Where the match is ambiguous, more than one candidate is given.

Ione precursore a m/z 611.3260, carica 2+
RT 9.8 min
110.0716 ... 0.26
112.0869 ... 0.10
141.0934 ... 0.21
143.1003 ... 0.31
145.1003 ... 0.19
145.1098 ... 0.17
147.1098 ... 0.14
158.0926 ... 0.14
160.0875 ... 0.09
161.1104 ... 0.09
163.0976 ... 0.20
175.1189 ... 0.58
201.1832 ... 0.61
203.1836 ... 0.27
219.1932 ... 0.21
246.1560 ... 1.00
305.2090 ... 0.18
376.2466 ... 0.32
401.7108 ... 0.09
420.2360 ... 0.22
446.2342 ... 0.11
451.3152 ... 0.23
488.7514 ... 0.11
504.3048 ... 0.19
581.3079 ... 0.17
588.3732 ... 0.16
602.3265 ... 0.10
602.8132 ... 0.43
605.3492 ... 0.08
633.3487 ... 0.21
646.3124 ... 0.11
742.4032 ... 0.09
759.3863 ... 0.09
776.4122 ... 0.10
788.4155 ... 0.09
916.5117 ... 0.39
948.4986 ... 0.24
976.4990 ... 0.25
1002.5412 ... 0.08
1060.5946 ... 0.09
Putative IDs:
- [iTRAQ8plex]-DRAEAEAR | very high, 98%
Modifications: an iTRAQ 8-plex tag on the N-terminus | Formula: C42[13C]7H84N17[15N]O18 | Mass error: -3.4 ppm | Explained intensity: 44% | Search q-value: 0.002 | Measured neutral mass: 1220.637 Da | Residues whose order the peaks leave open: A3-E4, A5-E6
Peak labels:
* 112.09 = imm(R-NH3)
* 158.09 = y1-NH3
* 175.12 = y1
* 246.16 = y2
* 305.21 = cleaved tag
* 401.71 = y7(2+)
* 420.24 = b1
* 446.23 = y4
* 488.75 = b6(2+)
* 602.33 = precursor-H2O(2+)
* 602.81 = precursor-NH3(2+)
* 646.31 = y6
* 759.39 = b4-NH3
* 776.41 = b4
* 948.50 = a6
* 976.50 = b6

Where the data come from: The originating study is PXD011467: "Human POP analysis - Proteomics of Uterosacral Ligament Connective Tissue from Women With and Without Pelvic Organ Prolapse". Taxonomy: Homo sapiens. The sample: material: uterosacral ligament connective tissue. Proteins were proteolysed with trypsin. MS used: Q Exactive.